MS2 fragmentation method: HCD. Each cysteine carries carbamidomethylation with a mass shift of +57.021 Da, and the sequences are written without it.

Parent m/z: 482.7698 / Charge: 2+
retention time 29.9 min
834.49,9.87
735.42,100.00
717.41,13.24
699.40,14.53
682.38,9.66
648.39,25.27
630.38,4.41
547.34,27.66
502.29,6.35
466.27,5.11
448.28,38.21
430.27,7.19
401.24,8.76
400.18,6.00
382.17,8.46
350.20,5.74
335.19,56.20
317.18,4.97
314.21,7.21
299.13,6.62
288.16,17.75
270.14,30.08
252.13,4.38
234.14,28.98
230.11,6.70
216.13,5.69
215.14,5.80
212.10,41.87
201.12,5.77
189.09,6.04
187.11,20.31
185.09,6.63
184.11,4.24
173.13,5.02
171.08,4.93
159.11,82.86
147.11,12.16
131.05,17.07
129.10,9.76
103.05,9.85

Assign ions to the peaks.
147.11 -> y1 +K | 234.14 -> y2 +S | 335.19 -> y3 +T | 448.28 -> y4 +L | 547.34 -> y5 +V | 648.39 -> y6 +T | 735.42 -> y7 +S | 834.49 -> y8 +V | 131.05 -> b1 +[+43.0058]-S | 230.11 -> b2 +V | 129.10 -> y1-H2O | 216.13 -> y2-H2O | 317.18 -> y3-H2O | 430.27 -> y4-H2O | 630.38 -> y6-H2O | 717.41 -> y7-H2O | 212.10 -> b2-H2O | 299.13 -> b3-H2O | 400.18 -> b4-H2O | 103.05 -> a1 | 159.11 -> internal-VS-CO | 171.08 -> internal-ST-H2O | 173.13 -> internal-TV-CO | 187.11 -> internal-VS | 189.09 -> internal-ST | 201.12 -> internal-TV | 215.14 -> internal-LT | 270.14 -> internal-VST-H2O | 288.16 -> internal-VST | 314.21 -> internal-TVL | 401.24 -> internal-STVL

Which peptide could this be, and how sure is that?
1. [+43.0058]-SVSTVLTSK [firm]

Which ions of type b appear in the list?
b1 and b2.

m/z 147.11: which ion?
m/z 147.11 is y1: the last residue (K), charge 1+.